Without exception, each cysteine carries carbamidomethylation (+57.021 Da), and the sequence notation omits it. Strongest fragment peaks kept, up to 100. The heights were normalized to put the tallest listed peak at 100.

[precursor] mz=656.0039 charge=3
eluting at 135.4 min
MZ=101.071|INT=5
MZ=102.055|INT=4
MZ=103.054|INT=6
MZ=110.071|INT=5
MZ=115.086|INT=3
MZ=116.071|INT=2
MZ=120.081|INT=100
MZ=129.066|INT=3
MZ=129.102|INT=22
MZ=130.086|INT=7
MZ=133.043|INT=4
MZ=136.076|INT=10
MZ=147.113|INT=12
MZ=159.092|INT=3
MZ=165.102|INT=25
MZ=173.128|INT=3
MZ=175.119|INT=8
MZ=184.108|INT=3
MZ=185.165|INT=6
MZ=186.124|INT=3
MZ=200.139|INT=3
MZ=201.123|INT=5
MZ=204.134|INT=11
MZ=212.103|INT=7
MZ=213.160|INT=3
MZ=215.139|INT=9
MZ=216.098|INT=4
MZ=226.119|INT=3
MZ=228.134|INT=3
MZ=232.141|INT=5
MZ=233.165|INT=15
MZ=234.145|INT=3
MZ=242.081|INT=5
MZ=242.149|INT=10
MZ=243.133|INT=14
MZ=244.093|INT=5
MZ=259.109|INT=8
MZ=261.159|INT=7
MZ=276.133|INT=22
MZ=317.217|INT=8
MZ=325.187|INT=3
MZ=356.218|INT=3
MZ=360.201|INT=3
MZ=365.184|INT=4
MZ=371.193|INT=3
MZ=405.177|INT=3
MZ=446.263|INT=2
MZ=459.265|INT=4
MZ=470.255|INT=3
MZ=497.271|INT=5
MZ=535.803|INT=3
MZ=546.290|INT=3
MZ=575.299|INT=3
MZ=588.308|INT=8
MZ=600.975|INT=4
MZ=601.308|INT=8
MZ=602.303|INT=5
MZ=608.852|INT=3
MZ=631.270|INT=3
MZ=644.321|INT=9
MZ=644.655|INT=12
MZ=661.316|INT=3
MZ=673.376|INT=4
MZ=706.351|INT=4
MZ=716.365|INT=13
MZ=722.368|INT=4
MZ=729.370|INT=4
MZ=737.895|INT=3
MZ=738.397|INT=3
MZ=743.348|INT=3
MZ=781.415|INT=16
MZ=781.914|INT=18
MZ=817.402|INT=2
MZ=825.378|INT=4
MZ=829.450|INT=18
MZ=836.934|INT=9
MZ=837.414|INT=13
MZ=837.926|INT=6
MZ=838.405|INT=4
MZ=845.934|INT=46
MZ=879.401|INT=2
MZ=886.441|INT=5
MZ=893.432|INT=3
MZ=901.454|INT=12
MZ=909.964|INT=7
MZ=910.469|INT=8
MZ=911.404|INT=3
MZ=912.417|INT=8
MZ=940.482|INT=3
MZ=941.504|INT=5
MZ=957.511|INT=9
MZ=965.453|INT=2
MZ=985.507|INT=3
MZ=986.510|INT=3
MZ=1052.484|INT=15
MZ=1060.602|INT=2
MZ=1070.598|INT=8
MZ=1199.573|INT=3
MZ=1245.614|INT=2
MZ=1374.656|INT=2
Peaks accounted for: 147.113 (y1); 204.134 (y2); 317.217 (y3); 446.263 (y4); 575.299 (y5); 722.368 (y6); 1060.602 (y9); 608.852 (y10^2); 673.376 (y11^2); 737.895 (y12^2); 781.415 (y13^2); 845.934 (y14^2); 909.964 (y15^2); 276.133 (b2); 405.177 (b3); 129.102 (y1-H2O); 130.086 (y1-NH3); 186.124 (y2-H2O); 836.934 (y14-H2O^2); 837.414 (y14-NH3^2); 259.109 (b2-NH3); 1374.656 (b11-NH3); 101.071 (Imm-Q); 102.055 (Imm-E); 120.081 (Imm-F); 738.397 (y12^2 iso1); 781.914 (y13^2 iso1); 910.469 (y15^2 iso1)
Candidate: FQESEERPKLFEELGK
Conf.: 0.99
Other contenders: -
Modifications: none | Molecular formula: C88H136N22O29 | Calculated mass: 1964.9844 Da | Explained intensity: 46% | Organism: Homo sapiens

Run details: Sampled organism(s): Homo sapiens. Protein digestion was performed with trypsin. Tandem mass spectra were obtained by HCD.